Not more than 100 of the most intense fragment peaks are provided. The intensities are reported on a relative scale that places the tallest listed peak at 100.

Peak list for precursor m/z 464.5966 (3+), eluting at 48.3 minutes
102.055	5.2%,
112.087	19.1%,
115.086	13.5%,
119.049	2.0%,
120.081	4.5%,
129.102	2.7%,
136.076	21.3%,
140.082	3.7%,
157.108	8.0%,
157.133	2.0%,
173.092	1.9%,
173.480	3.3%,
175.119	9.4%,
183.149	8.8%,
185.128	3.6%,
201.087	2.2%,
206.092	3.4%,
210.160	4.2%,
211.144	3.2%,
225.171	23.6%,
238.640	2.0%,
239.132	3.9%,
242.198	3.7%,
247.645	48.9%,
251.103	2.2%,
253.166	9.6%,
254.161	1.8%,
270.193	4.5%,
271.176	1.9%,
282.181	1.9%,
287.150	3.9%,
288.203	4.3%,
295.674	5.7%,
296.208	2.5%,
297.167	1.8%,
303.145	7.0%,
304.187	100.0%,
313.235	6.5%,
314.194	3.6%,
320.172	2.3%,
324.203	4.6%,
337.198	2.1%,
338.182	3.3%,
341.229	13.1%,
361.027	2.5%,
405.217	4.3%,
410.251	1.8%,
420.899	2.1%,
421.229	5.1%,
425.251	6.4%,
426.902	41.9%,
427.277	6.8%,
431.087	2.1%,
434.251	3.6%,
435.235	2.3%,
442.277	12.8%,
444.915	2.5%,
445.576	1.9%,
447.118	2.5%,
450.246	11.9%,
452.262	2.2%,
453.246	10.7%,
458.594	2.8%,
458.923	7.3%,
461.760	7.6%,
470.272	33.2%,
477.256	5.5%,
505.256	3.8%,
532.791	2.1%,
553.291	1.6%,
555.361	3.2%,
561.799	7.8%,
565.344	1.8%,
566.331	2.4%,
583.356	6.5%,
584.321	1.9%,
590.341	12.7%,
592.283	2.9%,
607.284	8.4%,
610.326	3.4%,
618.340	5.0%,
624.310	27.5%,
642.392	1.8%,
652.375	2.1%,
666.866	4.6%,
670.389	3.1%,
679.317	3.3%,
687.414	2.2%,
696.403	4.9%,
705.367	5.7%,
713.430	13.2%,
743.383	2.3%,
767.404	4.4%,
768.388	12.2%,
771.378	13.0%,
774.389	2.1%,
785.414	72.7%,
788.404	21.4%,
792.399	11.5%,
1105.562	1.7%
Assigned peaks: y2 +RL = 288.203 | y4^2 +YR = 304.187 | y6^2 +SD = 405.217 | y7^2 +L = 461.760 | y9^2 +AE = 561.799 | y10^2 +L = 618.340 | b2 +RL = 270.193 | b3 +A = 341.229 | b4 +E = 470.272 | b5 +L = 583.356 | b6 +S = 670.389 | b7 +D = 785.414 | y2-NH3 = 271.176 | y3-NH3 = 427.277 | y4-NH3 = 590.341 | y4-NH3^2 = 295.674 | y5-NH3 = 705.367 | y6-NH3 = 792.399 | y9-NH3 = 1105.562 | y9-NH3^2 = 553.291 | b2-NH3 = 253.166 | b3-NH3 = 324.203 | b4-H2O = 452.262 | b4-NH3 = 453.246 | b5-H2O = 565.344 | b5-NH3 = 566.331 | b6-H2O = 652.375 | b7-H2O = 767.404 | b7-NH3 = 768.388 | a2 = 242.198 | a3 = 313.235 | a4 = 442.277 | a5 = 555.361 | a6 = 642.392 | parent-H2O^3 = 458.594 | parent-NH3^3 = 458.923 | int LA-CO = 157.133 | int AE-CO = 173.092 | int LA = 185.128 | int AE = 201.087 | int YR = 320.172 | imm(E) = 102.055 | imm(R-NH3) = 112.087 | imm(Y) = 136.076
First choice: RLAELSDYRRL
Assignment confidence: very strong, 99%
Alternatives: none
Calculated monoisotopic mass: 1390.7681 Da | Error: -0.1 ppm | Share of listed intensity explained: 54% | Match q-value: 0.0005 | Source protein: RNA-binding protein 14 (RBM14, Q96PK6) | Residues: 607-617 | Taxon: Homo sapiens | Neutral mass: 1390.768 Da | Order not shown by the fragments: Y8-R9, R10-L11

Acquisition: Material from Homo sapiens was analysed. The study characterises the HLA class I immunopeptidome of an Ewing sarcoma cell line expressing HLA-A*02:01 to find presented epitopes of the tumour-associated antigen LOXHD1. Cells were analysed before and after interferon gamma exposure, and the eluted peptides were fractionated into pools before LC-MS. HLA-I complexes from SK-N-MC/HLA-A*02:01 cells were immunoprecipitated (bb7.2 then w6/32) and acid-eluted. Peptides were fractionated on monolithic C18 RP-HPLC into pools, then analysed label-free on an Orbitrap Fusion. Experimental condition: run type: fraction series; strain: SK-N-MC expressing HLA-A*02:01; material: cells; health: Ewing sarcoma; treatment: interferon gamma; dose: 100 IU/mL; time: 24 h; extract: HLA class I peptides (bb7.2 immunoprecipitation); fraction: 10. The analysis was done without digesting the sample with a protease. Acquired on Orbitrap Fusion with HCD.